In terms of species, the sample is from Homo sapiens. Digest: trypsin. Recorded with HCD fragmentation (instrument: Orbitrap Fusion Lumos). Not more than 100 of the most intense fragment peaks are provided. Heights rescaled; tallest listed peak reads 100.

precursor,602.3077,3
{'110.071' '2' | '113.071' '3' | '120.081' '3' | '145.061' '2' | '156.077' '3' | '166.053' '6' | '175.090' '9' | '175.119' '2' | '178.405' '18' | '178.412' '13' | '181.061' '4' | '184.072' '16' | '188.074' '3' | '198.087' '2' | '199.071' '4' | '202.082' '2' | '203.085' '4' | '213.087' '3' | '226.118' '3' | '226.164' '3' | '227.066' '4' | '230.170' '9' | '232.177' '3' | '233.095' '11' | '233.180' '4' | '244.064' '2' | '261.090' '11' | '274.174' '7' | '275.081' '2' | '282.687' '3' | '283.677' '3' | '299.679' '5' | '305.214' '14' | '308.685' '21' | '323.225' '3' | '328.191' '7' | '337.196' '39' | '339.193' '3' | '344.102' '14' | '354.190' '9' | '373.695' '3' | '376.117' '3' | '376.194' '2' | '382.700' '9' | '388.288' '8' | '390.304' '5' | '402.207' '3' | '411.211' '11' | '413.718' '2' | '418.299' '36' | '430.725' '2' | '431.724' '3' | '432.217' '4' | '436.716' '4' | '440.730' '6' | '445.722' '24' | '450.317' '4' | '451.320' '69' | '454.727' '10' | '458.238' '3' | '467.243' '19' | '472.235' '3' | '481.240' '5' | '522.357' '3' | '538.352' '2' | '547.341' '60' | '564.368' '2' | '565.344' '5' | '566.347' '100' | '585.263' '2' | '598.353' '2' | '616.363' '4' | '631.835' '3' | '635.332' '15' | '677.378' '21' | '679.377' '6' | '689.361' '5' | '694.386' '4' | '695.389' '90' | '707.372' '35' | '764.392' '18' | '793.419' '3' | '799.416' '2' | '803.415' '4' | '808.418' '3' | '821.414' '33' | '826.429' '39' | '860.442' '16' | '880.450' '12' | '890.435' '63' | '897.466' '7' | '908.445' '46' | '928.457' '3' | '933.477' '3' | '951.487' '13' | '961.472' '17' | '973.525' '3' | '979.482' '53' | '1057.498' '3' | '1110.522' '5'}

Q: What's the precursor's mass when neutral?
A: 1803.901 Da, where the mass equals 3 times (m/z − 1.00728).

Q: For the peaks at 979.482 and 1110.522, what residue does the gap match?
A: A gap of 131.040 fits methionine (M), residue mass 131.040.

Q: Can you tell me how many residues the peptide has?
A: The peptide has 11 residues.

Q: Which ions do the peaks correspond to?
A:
mz,ion
451.320,y1
226.164,y1²⁺
566.347,y2
283.677,y2²⁺
695.389,y3
826.429,y4
413.718,y4²⁺
897.466,y5
418.299,b1
547.341,b2
707.372,b3
764.392,b4
821.414,b5
908.445,b6
979.482,b7
1110.522,b8
677.378,y3-H2O
339.193,y3-H2O²⁺
808.418,y4-H2O
689.361,b3-H2O
890.435,b6-H2O
961.472,b7-H2O
390.304,a1
679.377,a3
793.419,a5
880.450,a6
951.487,a7
145.061,internal GS
175.090,internal AM-CO
184.072,internal GGS-H2O
202.082,internal GGS
203.085,internal AM
233.095,internal ME-CO
261.090,internal ME
275.081,internal C(+57.02)GG
376.117,internal MED
305.214,whole tag

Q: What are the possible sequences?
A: (+304.21)-LEC(+57.02)GGSAMEDK(+304.21) (very high, 99%)